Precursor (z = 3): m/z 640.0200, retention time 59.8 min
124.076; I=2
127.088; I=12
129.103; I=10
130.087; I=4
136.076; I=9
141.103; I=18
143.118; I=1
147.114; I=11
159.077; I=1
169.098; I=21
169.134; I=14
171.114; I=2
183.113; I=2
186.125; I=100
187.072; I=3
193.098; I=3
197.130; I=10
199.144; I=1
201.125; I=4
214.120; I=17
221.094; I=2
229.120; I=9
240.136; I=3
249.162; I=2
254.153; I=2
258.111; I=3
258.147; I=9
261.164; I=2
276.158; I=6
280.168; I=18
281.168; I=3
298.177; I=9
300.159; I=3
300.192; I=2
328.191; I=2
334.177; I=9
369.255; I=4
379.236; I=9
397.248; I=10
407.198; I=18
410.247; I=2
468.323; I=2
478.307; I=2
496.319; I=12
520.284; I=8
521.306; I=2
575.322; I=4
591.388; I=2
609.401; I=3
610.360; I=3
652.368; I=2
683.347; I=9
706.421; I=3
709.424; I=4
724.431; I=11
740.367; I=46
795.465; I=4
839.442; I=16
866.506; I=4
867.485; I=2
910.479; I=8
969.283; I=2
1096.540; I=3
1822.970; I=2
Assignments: y1 at 147.114, y2 at 276.158, y3 at 407.198, y4 at 520.284, y5 at 683.347, y6 at 740.367, y7 at 839.442, y8 at 910.479, y10 at 1096.540, b2 at 214.120, b4 at 410.247, b6 at 610.360, b7 at 709.424, y1-H2O at 129.103, y1-NH3 at 130.087, y2-H2O at 258.147, a2 at 186.125, internal-AV-CO at 143.118, internal-DA-CO at 159.077, internal-VP-CO at 169.134, internal-AV at 171.114, internal-VT-H2O at 183.113, internal-DA at 187.072, internal-GY-CO at 193.098, internal-VP at 197.130, internal-VV at 199.144, internal-VT at 201.125, internal-GY at 221.094, internal-LD at 229.120, internal-DAA at 258.111, internal-PVT-H2O at 280.168, internal-PVT at 298.177, internal-LDA at 300.159, internal-VTV at 300.192, internal-VLD at 328.191, internal-GYI at 334.177, internal-VPVT at 397.248, internal-PVTVV at 496.319, internal-PVTVVL at 609.401, imm Y at 136.076
Best hit: NVPVTVVLDAAVGYIMEK
Reliability: confident
Lower-ranked matches: none close
Modifications: none; Molecular formula: C87H144N20O26S; Mass error: +5.2 ppm; Intensity explained: 77%; Cleavages seen: 13 of 17; Protein's organism: Homo sapiens; Stretches of unproven order: N1-V2, P3-V4, T5-V6, D9-A10

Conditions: Sample organism: Homo sapiens. Precursor fragmentation: HCD.